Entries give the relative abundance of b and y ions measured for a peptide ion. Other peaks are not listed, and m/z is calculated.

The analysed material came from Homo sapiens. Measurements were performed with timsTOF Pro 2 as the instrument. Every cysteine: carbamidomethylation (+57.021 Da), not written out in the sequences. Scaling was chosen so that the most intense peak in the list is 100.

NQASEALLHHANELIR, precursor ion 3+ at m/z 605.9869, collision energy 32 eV
314.146: 29.1% = b3+; 401.287: 42.4% = y3+; 426.738: 43.0% = y7++; 495.267: 44.0% = y8++;
530.330: 37.8% = y4+; 551.809: 100.0% = y9++; 643.870: 25.1% = y11++; 644.373: 32.2% = y5+;
708.391: 35.9% = y12++; 715.410: 48.0% = y6+; 751.907: 26.9% = y13++; 787.426: 50.5% = y14++;
852.469: 67.2% = y7+; 964.485: 22.3% = b9+; 989.528: 9.9% = y8+; 1102.612: 13.0% = y9+;
1215.696: 23.8% = y10+

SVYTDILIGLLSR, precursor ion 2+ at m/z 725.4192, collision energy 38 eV
350.171: 18.1% = b3+; 375.235: 24.0% = y3+; 488.319: 42.0% = y4+; 545.341: 100.0% = y5+;
566.246: 58.4% = b5+; 658.425: 68.5% = y6+; 679.330: 30.7% = b6+; 771.509: 75.2% = y7+;
792.414: 31.5% = b7+; 884.593: 38.6% = y8+; 905.498: 21.4% = b8+; 999.620: 78.6% = y9+;
1100.667: 30.7% = y10+; 1263.731: 35.3% = y11+

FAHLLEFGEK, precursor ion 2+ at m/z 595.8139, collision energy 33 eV
276.155: 99.2% = y2+; 356.172: 50.4% = b3+; 469.256: 63.8% = b4+; 480.245: 84.2% = y4+;
582.340: 88.2% = b5+; 609.288: 100.0% = y5+; 722.372: 51.2% = y6+; 835.456: 74.0% = y7+;
858.451: 18.1% = b7+; 972.515: 45.7% = y8+; 1043.552: 40.2% = y9+

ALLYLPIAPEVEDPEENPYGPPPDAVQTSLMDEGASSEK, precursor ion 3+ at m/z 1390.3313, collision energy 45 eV
298.213: 59.9% = b3+; 461.276: 100.0% = b4+; 521.257: 32.3% = y5+; 574.360: 83.0% = b5+;
671.413: 33.6% = b6+; 707.321: 44.7% = y7+; 784.497: 47.5% = b7+; 822.348: 46.1% = y8+;
855.534: 41.9% = b8+; 952.587: 48.9% = b9+; 979.954: 39.6% = y19++; 1008.465: 77.0% = y20++;
1066.472: 18.4% = y10+; 1081.629: 57.1% = b10+; 1138.523: 70.1% = y22++; 1195.544: 55.3% = y23++;
1424.767: 11.1% = b13+; 1495.148: 47.0% = y28++; 1657.730: 4.1% = y31++

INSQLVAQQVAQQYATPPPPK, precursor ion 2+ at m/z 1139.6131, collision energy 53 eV
438.271: 52.7% = y4+; 443.225: 100.0% = b4+; 535.324: 61.3% = y5+; 556.309: 50.7% = b5+;
636.372: 54.0% = y6+; 655.377: 68.0% = b6+; 707.409: 57.3% = y7+; 726.414: 68.7% = b7+;
854.473: 32.7% = b8+; 870.472: 64.0% = y8+; 982.532: 64.0% = b9+; 998.531: 44.0% = y9+;
1081.600: 72.0% = b10+; 1126.589: 20.7% = y10+; 1197.626: 40.0% = y11+; 1296.695: 46.7% = y12+;
1424.753: 6.0% = y13+

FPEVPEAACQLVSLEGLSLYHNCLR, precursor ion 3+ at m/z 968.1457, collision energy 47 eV
374.171: 93.1% = b3+; 473.239: 47.9% = b4+; 531.761: 100.0% = y8++; 562.277: 63.3% = y4+;
616.814: 89.4% = y10++; 681.335: 70.2% = y11++; 699.335: 46.8% = b6+; 699.336: 30.9% = y5+;
737.877: 80.9% = y12++; 770.372: 44.1% = b7+; 781.393: 69.7% = y13++; 830.927: 88.3% = y14++;
841.409: 61.2% = b8+; 862.399: 54.8% = y6+; 951.499: 56.4% = y16++; 975.483: 60.6% = y7+;
1001.440: 22.3% = b9+; 1062.515: 27.7% = y8+; 1102.551: 46.8% = y19++; 1129.498: 35.6% = b10+;
1175.599: 33.5% = y9+; 1215.599: 94.7% = y21++; 1232.620: 36.7% = y10+; 1341.651: 14.4% = b12+;
1361.663: 11.7% = y11+; 1561.779: 5.3% = y13+

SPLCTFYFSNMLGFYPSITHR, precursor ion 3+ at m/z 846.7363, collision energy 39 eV
355.701: 43.8% = y6++; 413.226: 59.0% = y3+; 437.233: 56.7% = y7++; 458.207: 23.8% = b4+;
559.254: 39.5% = b5+; 595.819: 45.7% = y10++; 613.342: 68.6% = y5+; 710.394: 100.0% = y6+;
718.361: 38.6% = y12++; 835.411: 40.5% = y14++; 869.386: 33.3% = b7+; 873.458: 50.0% = y7+;
916.943: 51.4% = y15++; 990.477: 34.8% = y16++; 1016.455: 34.3% = b8+; 1020.526: 51.9% = y8+;
1077.548: 66.2% = y9+; 1121.016: 49.0% = y18++; 1190.632: 31.4% = y10+